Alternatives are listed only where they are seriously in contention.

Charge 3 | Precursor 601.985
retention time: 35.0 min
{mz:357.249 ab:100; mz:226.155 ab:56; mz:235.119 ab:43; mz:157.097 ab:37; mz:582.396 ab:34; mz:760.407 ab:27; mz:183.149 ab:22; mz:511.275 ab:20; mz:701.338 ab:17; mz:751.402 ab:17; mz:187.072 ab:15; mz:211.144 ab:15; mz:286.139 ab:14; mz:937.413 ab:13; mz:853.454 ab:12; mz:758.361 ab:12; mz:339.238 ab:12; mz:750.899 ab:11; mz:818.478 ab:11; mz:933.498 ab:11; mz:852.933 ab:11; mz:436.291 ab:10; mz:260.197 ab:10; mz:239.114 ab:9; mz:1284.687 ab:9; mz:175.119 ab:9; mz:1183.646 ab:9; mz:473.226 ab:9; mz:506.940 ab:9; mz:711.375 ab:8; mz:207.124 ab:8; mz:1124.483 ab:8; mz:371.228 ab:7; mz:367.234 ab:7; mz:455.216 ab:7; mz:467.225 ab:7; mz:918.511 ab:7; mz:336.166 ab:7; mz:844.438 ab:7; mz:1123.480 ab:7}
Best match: no reliable match
Observed mass: 1802.933 Da

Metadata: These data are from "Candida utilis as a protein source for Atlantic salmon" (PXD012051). Taxon: Salmo salar. Conditions of this sample: material: blood plasma. Proteins were digested with trypsin. Spectrometer: Q Exactive.